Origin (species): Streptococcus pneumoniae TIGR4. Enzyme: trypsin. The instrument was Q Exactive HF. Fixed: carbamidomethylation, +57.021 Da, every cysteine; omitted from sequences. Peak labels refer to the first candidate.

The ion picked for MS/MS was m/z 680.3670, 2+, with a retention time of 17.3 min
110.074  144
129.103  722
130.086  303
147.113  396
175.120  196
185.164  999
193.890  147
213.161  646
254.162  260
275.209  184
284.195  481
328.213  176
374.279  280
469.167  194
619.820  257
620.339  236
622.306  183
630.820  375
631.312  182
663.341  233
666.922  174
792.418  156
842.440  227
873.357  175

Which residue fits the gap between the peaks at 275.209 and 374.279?
The residue mass of valine (V) is 99.068, which matches the gap of 99.070.

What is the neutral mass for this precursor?
Neutral mass: 1358.719 Da; formula: (m/z − 1.00728) × 2.

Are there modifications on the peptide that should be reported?
No, none to report.

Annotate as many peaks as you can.
y1 (147.113), y2 (275.209), y3 (374.279), y7 (842.440), b2 (213.161), b3 (284.195), y1-H2O (129.103), y1-NH3 (130.086), a2 (185.164), internal HTDD (469.167), imm(H) (110.074)

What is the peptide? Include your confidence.
VIAAYHTDDVKK
Confidence: 99%

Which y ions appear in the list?
y1, y2, y3 and y7.